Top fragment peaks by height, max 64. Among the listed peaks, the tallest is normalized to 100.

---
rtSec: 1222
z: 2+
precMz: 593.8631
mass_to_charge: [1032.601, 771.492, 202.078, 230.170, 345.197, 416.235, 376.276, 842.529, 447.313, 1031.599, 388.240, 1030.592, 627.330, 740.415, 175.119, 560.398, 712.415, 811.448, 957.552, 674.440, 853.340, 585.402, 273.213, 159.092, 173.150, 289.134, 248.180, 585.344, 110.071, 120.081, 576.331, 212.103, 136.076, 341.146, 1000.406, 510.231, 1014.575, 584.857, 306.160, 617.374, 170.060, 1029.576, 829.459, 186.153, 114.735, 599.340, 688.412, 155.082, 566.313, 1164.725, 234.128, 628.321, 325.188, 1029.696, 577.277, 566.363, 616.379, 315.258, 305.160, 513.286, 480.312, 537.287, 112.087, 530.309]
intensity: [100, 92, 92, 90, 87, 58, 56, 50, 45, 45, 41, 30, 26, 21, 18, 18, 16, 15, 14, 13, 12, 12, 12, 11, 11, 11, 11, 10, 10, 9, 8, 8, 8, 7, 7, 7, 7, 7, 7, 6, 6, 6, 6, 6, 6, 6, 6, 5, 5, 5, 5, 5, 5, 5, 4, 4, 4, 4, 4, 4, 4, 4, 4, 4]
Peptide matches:
* (tmt)-DAPNIAK(tmt): 0.99
Elemental formula: C47[13C]8H93N11[15N]2O15; Monoisotopic mass: 1185.7123 Da; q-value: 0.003; Precursor neutral mass: 1185.712 Da; Peptide ends: one end was not made by the enzyme
Annotation: {"212.103": "int(PN)", "230.170": "cleaved tag", "325.188": "int(PNI)", "345.197": "b1", "376.276": "y1", "388.240": "a2", "416.235": "b2", "447.313": "y2", "513.286": "b3", "560.398": "y3", "584.857": "precursor-H2O 2+", "627.330": "b4", "674.440": "y4", "712.415": "a5", "740.415": "b5", "771.492": "y5", "811.448": "b6", "842.529": "y6"}

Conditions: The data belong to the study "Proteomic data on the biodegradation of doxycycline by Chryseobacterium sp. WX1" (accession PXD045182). This sample is of Chryseobacterium sp. P567 origin. The sample: strain: WX1; material: cells; time: 24 h; medium: doxycycline degradation medium. Enzyme used for proteolysis: trypsin. Instrument: Orbitrap Exploris 480; fragmentation: HCD.